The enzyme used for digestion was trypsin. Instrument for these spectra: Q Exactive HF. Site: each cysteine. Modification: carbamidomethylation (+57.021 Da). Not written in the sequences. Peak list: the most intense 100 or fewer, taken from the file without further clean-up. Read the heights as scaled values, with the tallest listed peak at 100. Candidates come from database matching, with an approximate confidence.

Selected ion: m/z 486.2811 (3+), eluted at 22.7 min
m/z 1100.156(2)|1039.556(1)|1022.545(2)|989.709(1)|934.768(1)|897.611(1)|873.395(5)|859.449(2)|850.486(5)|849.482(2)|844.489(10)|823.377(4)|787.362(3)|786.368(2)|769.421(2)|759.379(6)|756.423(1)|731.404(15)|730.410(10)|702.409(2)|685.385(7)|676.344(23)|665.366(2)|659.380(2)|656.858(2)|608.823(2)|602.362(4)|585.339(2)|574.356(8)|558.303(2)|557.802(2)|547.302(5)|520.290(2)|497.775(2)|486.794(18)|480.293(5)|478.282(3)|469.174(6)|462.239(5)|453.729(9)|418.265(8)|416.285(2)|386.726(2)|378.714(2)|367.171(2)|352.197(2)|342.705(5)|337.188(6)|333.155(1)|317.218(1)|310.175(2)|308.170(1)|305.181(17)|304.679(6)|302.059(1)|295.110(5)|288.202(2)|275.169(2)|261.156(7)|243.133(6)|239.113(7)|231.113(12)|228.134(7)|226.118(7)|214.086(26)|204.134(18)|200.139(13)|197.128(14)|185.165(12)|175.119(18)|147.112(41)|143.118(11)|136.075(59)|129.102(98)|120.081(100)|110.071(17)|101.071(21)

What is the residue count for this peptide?
13 residues.

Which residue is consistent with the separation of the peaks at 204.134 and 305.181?
Taking the difference yields 101.047, in agreement with threonine (T), residue mass 101.048.

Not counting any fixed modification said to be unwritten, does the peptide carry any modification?
None.

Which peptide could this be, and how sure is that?
1. KLTHQFQGVLTGK: 99%

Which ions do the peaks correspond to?
ion	m/z
imm. Q	101.071
imm. H	110.071
imm. F	120.081
y_1-H2O	129.102
y_1	147.112
y_2	204.134
b_5++	304.679
y_3	305.181
internal FQG	333.155
y_7-H2O++	342.705
internal LTH	352.197
internal THQ	367.171
y_4	418.265
b_8-NH3++	462.239
b_4	480.293
b_9++	520.290
y_10++	557.802
y_10++ iso1	558.303
y_6	574.356
y_7-NH3	685.385
y_7	702.409
y_8	849.482
b_9-NH3	1022.545
b_9	1039.556

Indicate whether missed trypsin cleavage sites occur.
Uncut after K1; total 1.